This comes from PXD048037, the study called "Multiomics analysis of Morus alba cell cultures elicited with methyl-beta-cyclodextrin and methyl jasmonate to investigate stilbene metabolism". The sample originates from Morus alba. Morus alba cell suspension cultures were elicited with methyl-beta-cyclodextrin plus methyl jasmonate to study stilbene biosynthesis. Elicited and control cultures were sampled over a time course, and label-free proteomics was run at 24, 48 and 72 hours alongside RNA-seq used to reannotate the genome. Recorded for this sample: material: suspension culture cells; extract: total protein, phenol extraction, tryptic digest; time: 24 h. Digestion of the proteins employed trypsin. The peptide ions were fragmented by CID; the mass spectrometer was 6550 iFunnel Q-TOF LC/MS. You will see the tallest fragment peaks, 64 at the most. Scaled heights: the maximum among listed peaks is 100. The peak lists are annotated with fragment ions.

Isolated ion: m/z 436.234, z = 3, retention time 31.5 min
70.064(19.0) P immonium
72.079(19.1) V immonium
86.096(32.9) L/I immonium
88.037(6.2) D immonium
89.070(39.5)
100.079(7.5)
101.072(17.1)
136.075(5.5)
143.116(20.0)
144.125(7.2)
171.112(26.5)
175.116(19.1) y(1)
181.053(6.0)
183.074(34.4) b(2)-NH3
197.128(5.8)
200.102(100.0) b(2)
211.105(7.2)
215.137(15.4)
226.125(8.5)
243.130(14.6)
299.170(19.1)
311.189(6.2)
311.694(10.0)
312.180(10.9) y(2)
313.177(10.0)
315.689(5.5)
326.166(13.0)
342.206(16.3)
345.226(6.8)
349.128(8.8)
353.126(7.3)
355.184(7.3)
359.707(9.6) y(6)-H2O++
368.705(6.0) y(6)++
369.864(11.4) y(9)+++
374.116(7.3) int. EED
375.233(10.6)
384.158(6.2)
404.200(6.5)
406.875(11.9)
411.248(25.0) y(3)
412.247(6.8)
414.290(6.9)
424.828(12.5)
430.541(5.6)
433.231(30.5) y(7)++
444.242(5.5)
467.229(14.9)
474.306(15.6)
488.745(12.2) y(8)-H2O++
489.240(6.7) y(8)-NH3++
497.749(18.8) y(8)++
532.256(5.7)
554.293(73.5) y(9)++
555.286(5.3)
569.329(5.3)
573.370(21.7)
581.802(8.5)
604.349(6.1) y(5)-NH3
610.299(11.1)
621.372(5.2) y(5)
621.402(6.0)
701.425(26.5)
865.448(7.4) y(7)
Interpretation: AQLEEDPIVHR - 90%
Molecular formula: C56H91N17O19
Calculated mass: 1305.6677 Da
Intensity explained: 49%
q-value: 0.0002
Protein: 26S proteasome non-ATPase regulatory subunit 11 (L484_020511, W9SB87)
Location: 313-323
Observed mass: 1305.680 Da